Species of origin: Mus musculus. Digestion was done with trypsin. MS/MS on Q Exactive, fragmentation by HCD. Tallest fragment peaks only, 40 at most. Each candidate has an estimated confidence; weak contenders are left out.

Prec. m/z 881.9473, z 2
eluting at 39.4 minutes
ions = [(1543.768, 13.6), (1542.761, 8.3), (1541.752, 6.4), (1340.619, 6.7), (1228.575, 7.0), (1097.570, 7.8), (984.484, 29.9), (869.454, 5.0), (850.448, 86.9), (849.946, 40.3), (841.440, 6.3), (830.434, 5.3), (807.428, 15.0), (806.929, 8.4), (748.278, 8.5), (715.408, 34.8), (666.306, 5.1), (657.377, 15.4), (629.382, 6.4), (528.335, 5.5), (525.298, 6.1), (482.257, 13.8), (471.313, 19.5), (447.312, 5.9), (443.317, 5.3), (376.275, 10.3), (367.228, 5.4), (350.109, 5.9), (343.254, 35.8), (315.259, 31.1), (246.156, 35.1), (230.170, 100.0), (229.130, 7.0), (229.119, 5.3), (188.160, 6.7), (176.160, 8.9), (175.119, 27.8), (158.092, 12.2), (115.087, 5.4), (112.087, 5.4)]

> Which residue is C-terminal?
Arginine (R)

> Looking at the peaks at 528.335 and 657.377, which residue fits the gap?
The residue mass of glutamate (E) is 129.043, which matches the gap of 129.042.

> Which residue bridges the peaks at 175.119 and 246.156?
Spacing 71.037 -> alanine (A), residue mass 71.037.

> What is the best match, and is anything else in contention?
(tmt)-IQGEM(ox)EDIVQEAR
Conf.: very high

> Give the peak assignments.
112.087 is imm. R-NH3, 158.092 is y1-NH3, 175.119 is y1, 229.130 is y2-NH3, 230.170 is tag ion, 246.156 is y2, 315.259 is a1, 343.254 is b1, 443.317 is a2, 471.313 is b2, 528.335 is b3, 629.382 is a4, 657.377 is b4, 715.408 is y6, 830.434 is y7, 849.946 is parent-CH4SO^2, 869.454 is b6-CH4SO, 984.484 is b7-CH4SO, 1097.570 is b8-CH4SO, 1228.575 is y11-CH4SO

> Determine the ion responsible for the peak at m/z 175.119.
m/z 175.119 = y1; the last residue (R), charge 1+.

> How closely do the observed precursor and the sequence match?
The calculated m/z equals 881.9458; accordingly, the error equals +1.7 ppm.

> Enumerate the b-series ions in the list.
b1, b2, b3 and b4.

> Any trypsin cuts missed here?
No missed cleavages.